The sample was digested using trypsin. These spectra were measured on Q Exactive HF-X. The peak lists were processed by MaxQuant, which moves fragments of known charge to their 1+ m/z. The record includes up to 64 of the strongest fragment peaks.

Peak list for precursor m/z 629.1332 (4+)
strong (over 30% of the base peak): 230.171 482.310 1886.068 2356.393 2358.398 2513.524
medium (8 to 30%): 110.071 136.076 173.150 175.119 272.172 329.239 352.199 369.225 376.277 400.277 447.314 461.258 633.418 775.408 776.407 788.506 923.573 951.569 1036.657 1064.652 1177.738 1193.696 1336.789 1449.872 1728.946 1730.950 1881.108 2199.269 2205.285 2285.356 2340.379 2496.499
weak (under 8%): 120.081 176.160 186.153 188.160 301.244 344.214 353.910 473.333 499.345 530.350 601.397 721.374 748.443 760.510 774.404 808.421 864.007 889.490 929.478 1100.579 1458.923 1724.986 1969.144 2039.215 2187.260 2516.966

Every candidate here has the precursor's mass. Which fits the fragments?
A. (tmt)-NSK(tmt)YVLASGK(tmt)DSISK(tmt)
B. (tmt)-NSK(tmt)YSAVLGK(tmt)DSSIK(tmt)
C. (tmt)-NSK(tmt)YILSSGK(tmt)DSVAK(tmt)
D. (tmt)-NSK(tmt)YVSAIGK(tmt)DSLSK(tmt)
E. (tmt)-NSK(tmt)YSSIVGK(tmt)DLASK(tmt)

C

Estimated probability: 0.99
Peak assignments: y1+ +K(tmt) = 376.277, y2+ +A = 447.314, y4+ +SV = 633.418, y5+ +D = 748.443, y9+ = 1336.789, y10+ +L = 1449.872, b1+ +(tmt)-N = 344.214, b3+ +SK(tmt) = 788.506, b4+ +Y = 951.569, b5+ +I = 1064.652, b6+ +L = 1177.738, b11+ = 1881.108, a3+ = 760.510, a4+ = 923.573, a5+ = 1036.657, parent+ = 2513.524, Y immonium = 136.076, tag ion = 230.171